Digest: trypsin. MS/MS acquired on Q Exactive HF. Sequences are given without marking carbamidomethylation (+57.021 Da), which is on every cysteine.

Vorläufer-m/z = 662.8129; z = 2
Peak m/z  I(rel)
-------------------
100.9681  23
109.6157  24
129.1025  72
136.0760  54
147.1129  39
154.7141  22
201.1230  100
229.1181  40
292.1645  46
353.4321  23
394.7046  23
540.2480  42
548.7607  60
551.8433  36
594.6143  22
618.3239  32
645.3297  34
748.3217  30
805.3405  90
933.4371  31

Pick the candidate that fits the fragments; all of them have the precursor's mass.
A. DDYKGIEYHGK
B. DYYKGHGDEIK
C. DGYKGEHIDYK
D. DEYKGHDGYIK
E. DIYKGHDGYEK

Choice E (DIYKGHDGYEK). Matched fragment ions of the b and y series: 1 for A, 1 for B, 1 for C, 1 for D and 6 for E.

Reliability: 99%
Peak assignments: y1-H2O+ 129.1025 | Y immonium 136.0760 | y1+ 147.1129 | a2+ 201.1230 | b2+ 229.1181 | int(YK) 292.1645 | y9-NH3++ 540.2480 | y9++ 548.7607 | y6+ 748.3217 | y7+ 805.3405 | y8+ 933.4371